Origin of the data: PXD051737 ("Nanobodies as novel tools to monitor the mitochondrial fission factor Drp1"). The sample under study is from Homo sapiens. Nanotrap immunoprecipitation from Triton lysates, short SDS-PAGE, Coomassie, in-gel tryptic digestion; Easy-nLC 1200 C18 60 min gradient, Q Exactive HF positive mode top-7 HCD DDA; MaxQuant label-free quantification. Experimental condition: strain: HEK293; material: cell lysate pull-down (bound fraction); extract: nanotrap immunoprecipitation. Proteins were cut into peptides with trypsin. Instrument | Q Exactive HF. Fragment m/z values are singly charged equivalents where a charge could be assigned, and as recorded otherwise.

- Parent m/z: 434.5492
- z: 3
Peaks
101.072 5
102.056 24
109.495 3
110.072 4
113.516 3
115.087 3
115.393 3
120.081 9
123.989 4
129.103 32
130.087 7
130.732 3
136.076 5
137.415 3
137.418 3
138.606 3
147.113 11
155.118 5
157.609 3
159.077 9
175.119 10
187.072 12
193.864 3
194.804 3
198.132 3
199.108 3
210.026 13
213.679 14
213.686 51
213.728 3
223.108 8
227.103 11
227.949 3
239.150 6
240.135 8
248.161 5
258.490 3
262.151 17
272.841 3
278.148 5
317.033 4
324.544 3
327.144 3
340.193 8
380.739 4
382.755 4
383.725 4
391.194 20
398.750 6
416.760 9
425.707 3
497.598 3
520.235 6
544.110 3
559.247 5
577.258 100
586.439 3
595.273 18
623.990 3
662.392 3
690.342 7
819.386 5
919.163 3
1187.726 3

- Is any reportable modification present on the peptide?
  No modification to report.

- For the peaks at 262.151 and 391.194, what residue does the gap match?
  Peak-to-peak difference 129.043; matches glutamate (E), residue mass 129.043.

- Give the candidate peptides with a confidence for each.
  * QKPEEIGEESR 0.99

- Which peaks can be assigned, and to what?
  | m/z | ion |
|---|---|
| 101.07 | a1 |
| 102.06 | E immonium |
| 120.08 | b2-H2O++ |
| 175.12 | y1 |
| 239.15 | b2-H2O |
| 240.14 | b2-NH3 |
| 262.15 | y2 |
| 391.19 | y3 |
| 520.24 | y4 |
| 559.25 | y5-H2O |
| 577.26 | y5 |
| 595.27 | b5-NH3 |
| 690.34 | y6 |
| 819.39 | y7 |